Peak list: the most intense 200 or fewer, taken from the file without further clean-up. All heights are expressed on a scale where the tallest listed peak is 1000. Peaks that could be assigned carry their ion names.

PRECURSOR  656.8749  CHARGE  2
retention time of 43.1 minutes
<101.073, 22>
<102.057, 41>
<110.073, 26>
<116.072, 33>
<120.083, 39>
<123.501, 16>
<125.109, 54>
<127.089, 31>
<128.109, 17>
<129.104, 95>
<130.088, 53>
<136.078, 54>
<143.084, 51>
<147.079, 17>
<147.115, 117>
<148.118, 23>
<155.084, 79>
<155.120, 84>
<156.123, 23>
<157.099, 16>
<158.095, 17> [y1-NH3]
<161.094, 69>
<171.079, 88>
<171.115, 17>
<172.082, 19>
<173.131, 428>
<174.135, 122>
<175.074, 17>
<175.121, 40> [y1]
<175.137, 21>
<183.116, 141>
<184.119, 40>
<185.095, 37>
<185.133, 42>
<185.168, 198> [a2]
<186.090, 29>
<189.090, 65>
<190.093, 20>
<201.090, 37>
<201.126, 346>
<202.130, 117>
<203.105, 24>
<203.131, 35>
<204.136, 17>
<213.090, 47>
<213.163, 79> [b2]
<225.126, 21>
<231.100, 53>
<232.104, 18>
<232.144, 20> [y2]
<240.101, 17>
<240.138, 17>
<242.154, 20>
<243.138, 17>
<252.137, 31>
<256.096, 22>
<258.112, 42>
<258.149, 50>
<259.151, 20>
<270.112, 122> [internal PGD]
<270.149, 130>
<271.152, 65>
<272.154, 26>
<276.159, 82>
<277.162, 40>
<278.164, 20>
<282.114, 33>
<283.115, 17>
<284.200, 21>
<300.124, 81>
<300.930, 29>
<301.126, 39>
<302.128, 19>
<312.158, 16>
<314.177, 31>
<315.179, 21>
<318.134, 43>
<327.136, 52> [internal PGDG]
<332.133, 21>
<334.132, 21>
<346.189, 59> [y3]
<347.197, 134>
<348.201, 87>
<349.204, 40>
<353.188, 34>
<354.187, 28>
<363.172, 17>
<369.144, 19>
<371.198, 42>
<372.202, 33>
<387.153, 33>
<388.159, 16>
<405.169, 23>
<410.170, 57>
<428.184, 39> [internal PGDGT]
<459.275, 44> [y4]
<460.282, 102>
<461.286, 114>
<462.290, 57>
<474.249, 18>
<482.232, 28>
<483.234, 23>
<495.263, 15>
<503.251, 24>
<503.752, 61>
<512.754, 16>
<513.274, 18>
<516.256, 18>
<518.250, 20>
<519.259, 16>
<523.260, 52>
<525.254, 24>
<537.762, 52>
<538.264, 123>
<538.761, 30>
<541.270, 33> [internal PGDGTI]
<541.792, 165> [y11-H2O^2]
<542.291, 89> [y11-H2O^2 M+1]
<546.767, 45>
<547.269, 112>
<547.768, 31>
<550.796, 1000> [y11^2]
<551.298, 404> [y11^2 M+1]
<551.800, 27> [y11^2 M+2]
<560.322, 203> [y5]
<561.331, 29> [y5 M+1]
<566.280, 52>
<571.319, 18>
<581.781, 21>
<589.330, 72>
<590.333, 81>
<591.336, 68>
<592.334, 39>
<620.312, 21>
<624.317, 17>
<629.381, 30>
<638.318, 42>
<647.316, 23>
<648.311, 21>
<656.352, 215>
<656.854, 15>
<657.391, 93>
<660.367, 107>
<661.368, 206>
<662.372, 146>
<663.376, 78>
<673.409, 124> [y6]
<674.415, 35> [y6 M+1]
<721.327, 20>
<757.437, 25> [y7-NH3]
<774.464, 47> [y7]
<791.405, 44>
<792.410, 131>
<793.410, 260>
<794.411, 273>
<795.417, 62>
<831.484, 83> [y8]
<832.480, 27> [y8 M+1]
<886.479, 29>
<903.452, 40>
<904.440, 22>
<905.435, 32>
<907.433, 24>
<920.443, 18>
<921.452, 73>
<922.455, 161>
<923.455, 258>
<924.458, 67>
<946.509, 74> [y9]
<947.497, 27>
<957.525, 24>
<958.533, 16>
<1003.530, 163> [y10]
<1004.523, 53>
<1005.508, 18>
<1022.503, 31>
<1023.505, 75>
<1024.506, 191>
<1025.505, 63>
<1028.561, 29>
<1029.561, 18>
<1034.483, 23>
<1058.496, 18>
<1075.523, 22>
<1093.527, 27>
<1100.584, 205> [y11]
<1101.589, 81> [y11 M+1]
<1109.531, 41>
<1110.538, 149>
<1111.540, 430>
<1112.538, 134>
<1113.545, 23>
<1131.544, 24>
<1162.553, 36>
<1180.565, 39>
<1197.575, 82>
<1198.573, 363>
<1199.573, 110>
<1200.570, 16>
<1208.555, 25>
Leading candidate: LVPGDGTITINGR
Assignment confidence: very high, 99%
PTMs: none
Error: +15.7 ppm
Backbone bonds with an ion: 11 of 12
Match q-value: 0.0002
Taxon: Brochothrix thermosphacta
Order not shown by the fragments: L1-V2

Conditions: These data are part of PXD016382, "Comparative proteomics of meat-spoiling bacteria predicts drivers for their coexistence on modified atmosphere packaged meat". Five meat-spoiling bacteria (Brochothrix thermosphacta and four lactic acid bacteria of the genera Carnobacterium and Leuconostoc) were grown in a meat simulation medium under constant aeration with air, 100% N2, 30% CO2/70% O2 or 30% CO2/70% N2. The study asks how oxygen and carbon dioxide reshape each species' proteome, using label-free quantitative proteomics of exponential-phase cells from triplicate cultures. Cleavage enzyme: trypsin. The peptide ions were fragmented by HCD; the mass spectrometer was Q Exactive HF-X.